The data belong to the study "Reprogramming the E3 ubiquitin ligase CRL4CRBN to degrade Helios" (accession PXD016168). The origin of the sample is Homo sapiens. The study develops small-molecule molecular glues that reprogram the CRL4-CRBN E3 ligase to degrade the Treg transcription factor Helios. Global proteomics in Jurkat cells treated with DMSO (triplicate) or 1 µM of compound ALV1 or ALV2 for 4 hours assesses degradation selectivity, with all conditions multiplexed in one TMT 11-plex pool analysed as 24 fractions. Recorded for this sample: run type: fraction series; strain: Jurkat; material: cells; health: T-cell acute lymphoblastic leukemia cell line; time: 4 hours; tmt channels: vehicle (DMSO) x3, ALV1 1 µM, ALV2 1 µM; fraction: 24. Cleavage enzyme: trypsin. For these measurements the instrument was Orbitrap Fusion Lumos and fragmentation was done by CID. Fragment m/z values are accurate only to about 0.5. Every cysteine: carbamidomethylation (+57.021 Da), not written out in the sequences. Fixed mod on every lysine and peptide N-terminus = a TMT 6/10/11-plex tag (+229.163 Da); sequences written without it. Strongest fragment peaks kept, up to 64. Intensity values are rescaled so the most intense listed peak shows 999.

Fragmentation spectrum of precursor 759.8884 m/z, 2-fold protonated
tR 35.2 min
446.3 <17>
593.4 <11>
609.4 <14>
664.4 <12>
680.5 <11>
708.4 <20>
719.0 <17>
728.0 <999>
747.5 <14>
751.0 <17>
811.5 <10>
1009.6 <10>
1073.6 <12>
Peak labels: [(446.3, "b2"), (609.4, "b3"), (708.4, "b4")]
Proposed peptide: SEYVM(+15.99)ACGK [90%]
Modified residues: oxidation on M5
Molecular formula: C59[13C]8H109N13[15N]2O20S2
Mass error: -0.1 ppm
Taxon: Homo sapiens
Precursor neutral mass: 1517.762 Da
Residues the ladder does not order: S1-E2, M5-K9